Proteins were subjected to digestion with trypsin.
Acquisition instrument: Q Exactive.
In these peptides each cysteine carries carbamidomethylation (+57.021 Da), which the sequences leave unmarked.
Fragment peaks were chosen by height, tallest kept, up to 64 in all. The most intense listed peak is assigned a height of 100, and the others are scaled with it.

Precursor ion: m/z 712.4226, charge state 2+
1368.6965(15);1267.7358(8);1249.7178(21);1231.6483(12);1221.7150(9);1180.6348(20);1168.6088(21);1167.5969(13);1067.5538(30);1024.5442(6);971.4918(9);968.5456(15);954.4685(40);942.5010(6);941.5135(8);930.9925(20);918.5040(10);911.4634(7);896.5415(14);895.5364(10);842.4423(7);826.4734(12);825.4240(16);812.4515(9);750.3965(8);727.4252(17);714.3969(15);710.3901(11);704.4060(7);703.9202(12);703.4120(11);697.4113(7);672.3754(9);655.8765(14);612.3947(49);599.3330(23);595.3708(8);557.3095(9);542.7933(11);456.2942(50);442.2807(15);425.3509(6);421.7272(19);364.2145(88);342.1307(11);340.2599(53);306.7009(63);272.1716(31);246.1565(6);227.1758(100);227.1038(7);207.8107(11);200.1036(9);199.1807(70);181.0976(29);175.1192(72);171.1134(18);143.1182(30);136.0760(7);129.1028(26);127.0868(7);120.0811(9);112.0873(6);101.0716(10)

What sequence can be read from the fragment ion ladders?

Precursor m/z = 712.4226, charge = 2+, neutral mass = 1422.831 Da.

y ions, from the C-terminus, starting at water plus a proton (19.018):
y1 175.1192: +156.1014 = R
y2 246.1565: +71.0373 = A
y4 456.2942: +210.1377 = possibly L/I + P
y5 612.3947: +156.1005 = R
y6 727.4252: +115.0305 = D
y7 842.4423: +115.0171 = D
y8 971.4918: +129.0495 = E
Subtract the last y ion from the whole peptide (MH+): 452.35 = a gap, not read here

Stepping through the b ions from the N-terminus, beginning from a proton (1.007):
b2 227.1758: +226.1685 = a mass that would fit L/I + L/I
b3 340.2599: +113.0841 = L/I
b 697.4113: +357.1514 = a gap, not read here
b 968.5456: +271.1343 = possibly D + R
b 1249.7178: +281.1722 = a gap, not read here
Last b ion to whole peptide (MH+, less water): 156.11 = R

Given the precursor mass, the b ion at 340.2599 and the y ion at 971.4918 break bonds that are 113.09 apart: L/I

These steps get as far as (226.1685 Da)LLEDDR(210.1377 Da)AR, leaving the gaps open. Each L may be isoleucine.

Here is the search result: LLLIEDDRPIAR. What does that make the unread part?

226.1685 Da is LL, whose residues add up to 226.168.
210.1377 Da is PI, whose residues add up to 210.137.
Peptide mass: 1422.819 Da (calculated).

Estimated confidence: very high, 99%
Annotation: y(1) (175.1192) | y(2) (246.1565) | y(4) (456.2942) | y(5) (612.3947) | y(6) (727.4252) | y(6)^2 (364.2145) | y(7) (842.4423) | y(7)^2 (421.7272) | y(8) (971.4918) | y(9)^2 (542.7933) | y(10)^2 (599.3330) | y(11)^2 (655.8765) | b(2) (227.1758) | b(3) (340.2599) | b(6) (697.4113) | b(8) (968.5456) | b(11) (1249.7178) | y(5)-NH3 (595.3708) | y(6)-NH3 (710.3901) | y(7)-NH3 (825.4240) | y(8)-NH3 (954.4685) | y(9)-NH3 (1067.5538) | y(10)-NH3 (1180.6348) | a(2) (199.1807) | a(11) (1221.7150) | p-H2O^2 (703.4120) | immonium R-NH3 (112.0873) | p-H2O^2 isotope (703.9202)